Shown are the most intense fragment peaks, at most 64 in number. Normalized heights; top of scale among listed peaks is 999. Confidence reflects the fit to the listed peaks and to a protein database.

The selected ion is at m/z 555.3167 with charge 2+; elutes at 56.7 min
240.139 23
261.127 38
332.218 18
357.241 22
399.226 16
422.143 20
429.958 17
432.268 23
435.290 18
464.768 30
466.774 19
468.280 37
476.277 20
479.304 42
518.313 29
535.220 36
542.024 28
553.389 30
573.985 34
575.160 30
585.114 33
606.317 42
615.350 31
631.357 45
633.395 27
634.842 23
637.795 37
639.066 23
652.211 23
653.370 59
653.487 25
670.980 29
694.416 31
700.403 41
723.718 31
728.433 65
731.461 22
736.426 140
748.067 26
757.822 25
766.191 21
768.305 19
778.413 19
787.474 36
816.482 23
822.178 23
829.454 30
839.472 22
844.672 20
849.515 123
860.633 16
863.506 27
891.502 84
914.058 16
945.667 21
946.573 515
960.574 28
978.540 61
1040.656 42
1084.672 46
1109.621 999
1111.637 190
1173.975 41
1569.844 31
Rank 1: YPIEKFISL
Posterior probability: 99%
Lower-ranked matches: none
Chemical formula: C55H84N10O14
Mass error: +1.8 ppm
Intensity explained: 60%
Bond coverage: 7 of 8
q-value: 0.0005
From protein: Multiple PDZ domain protein (MPDZ, O75970)
Location: 1540-1548
Observed mass: 1108.619 Da
Order not fixed by the main ion series: E4-K5
Ion assignments:
332.218: y3
479.304: y4
736.426: y6
849.515: y7
946.573: y8
261.127: b2
631.357: b5
778.413: b6
891.502: b7
978.540: b8
464.768: y8-H2O²⁺
863.506: a7
1109.621: precursor
468.280: internal PIEK
615.350: internal PIEKF
728.433: internal PIEKFI

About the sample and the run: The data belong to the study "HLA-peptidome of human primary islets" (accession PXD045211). This one is from Homo sapiens. Sample conditions: material: pancreatic islets; clinical group: non-diabetic donor; treatment: none (untreated); extract: HLA class I-bound peptides (W6/32 immunoprecipitation). The experiment did not involve protease digestion of the sample. Source instrument: timsTOF SCP.